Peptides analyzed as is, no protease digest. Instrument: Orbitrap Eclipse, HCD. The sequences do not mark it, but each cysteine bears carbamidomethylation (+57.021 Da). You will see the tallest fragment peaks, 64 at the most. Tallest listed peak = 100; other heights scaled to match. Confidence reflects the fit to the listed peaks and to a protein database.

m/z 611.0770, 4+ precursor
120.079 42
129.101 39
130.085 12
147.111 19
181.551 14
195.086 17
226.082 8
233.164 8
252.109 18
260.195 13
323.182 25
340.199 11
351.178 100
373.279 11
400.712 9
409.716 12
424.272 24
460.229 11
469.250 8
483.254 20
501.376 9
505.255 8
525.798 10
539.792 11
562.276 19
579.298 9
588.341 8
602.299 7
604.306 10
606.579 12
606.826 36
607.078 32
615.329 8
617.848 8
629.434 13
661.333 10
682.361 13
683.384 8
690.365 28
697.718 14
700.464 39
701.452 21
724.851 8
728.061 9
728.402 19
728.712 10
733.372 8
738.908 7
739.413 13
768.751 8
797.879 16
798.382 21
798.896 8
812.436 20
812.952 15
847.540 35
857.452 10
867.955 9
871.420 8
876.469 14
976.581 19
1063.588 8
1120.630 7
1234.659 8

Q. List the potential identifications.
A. HGGVPGGKQFIENGSEFAQKLLK (0.99)

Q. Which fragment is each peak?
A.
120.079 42 Imm-F
129.101 39 y1-H2O
130.085 12 y1-NH3
147.111 19 y1
181.551 14 none
195.086 17 b2
226.082 8 none
233.164 8 none
252.109 18 b3
260.195 13 y2
323.182 25 a4
340.199 11 int. PGGK
351.178 100 b4
373.279 11 y3
400.712 9 b9-H2O²⁺
409.716 12 b9²⁺
424.272 24 y7²⁺
460.229 11 b14³⁺
469.250 8 none
483.254 20 b10²⁺
501.376 9 y4
505.255 8 b6
525.798 10 none
539.792 11 b11²⁺
562.276 19 b7
579.298 9 none
588.341 8 none
602.299 7 none
604.306 10 b12²⁺
606.579 12 parent-H2O⁴⁺
606.826 36 parent-NH3⁴⁺
607.078 32 parent-NH3⁴⁺ iso1
615.329 8 none
617.848 8 y11²⁺
629.434 13 y5
661.333 10 b13²⁺
682.361 13 y12²⁺
683.384 8 none
690.365 28 b8
697.718 14 y19³⁺
700.464 39 y6
701.452 21 none
724.851 8 b15-NH3²⁺
728.061 9 none
728.402 19 none
728.712 10 none
733.372 8 b15²⁺
738.908 7 y13²⁺
739.413 13 y13²⁺ iso1
768.751 8 y22³⁺
797.879 16 b16²⁺
798.382 21 b16²⁺ iso1
798.896 8 none
812.436 20 y14²⁺
812.952 15 none
847.540 35 y7
857.452 10 none
867.955 9 y15-NH3²⁺
871.420 8 b17²⁺
876.469 14 y15²⁺
976.581 19 y8
1063.588 8 none
1120.630 7 y10
1234.659 8 y11

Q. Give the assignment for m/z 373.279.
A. m/z 373.279 corresponds to y3, i.e. the last 3 residues (LLK), charge 1+.

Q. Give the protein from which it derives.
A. Extracellular glycoprotein lacritin (LACRT, Q9GZZ8), residues 107 to 129.

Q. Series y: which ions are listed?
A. y1, y2, y3, y4, y5, y6, y7, y8, y10, y11, y12, y13, y14, y15, y19 and y22.